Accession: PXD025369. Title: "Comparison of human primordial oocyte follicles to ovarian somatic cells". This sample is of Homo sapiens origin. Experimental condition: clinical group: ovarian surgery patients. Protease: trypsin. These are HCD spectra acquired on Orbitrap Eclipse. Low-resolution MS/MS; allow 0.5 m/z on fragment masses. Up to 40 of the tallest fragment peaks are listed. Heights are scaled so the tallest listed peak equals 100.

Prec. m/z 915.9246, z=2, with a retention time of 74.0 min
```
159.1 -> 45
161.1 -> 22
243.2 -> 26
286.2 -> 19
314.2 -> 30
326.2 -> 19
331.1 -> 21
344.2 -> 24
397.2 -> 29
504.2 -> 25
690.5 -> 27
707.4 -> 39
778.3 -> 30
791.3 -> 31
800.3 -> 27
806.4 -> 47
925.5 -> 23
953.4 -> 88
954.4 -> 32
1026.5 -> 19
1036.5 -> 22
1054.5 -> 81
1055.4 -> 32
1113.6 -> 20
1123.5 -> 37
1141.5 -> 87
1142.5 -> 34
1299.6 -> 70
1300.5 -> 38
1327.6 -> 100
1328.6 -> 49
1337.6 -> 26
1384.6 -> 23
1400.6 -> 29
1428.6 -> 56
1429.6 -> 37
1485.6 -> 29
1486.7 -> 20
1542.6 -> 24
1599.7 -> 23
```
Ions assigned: immonium W = 159.1, y2 = 161.1, b3-NH3 = 314.2, b3 = 331.1, y7 = 504.2, y8 or b6-NH3 = 690.5, b6 = 707.4, b15++ = 800.3, b7 = 806.4, a8 = 925.5, b8 = 953.4, b8 iso1 = 954.4, a9 = 1026.5, b9-H2O = 1036.5, b9 = 1054.5, b9 iso1 = 1055.4, a10 = 1113.6, b10-H2O = 1123.5, b10 = 1141.5, b10 iso1 = 1142.5, b11 = 1327.6, b11 iso1 = 1328.6, y14 = 1337.6, a12 = 1400.6, b12 = 1428.6, b12 iso1 = 1429.6, b13 = 1485.6, b13 iso1 = 1486.7, b14 = 1542.6, b15 = 1599.7
Putative IDs: {"SDQYGRVFTSWTGGGAAA": "confident, 99%"}
Error: +0.7 ppm
Backbone bonds with an ion: 13 of 17
Source protein: Protease 1 (P15636)
Residues: 429-446
Species: Achromobacter lyticus
Precursor neutral mass: 1829.835 Da
Residues the ladder does not order: S1-Q3, G5-R6